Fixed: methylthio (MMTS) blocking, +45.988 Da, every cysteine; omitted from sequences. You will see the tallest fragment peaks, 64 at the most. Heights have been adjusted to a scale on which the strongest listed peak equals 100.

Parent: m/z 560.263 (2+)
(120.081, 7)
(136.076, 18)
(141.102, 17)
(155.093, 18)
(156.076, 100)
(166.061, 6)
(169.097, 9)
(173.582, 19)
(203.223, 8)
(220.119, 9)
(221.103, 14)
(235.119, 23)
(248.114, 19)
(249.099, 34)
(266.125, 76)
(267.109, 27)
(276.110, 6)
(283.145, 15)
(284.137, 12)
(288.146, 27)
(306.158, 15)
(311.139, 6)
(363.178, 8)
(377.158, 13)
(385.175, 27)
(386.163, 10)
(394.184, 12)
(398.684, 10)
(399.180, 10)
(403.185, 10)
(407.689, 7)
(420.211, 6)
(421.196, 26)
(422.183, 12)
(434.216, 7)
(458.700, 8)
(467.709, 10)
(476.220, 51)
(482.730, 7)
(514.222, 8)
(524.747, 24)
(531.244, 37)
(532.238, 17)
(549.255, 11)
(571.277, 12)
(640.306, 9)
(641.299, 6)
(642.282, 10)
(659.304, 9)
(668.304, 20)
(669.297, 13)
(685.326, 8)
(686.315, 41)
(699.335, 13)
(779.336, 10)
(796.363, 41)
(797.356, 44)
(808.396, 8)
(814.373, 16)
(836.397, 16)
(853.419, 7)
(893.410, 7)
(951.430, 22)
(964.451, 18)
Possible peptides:
1) SVQQQDQMR	0.80
Peak assignments: 266.125 = y4-H2O++, 797.356 = b7-NH3, 686.315 = b6, 796.363 = b7-H2O, 531.244 = y4-H2O, 668.304 = b6-H2O, 814.373 = b7, 306.158 = y2, 571.277 = b5, 394.184 = y6-H2O++, 549.255 = y4, 403.185 = y6++, 169.097 = b2-H2O, 659.304 = y5-H2O, 458.700 = y7-NH3++, 434.216 = y3

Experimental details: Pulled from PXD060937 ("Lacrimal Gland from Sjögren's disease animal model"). Species sampled: Mus musculus. Recorded for this sample: material: lacrimal gland; strain: NOR/LtJ (NOD-derived); health: Sjögren's disease model (dry eye); time: 38 weeks of age; extract: urea lysate, S-Trap tryptic digest. Digest: trypsin. Acquisition: HCD on Orbitrap Fusion ETD.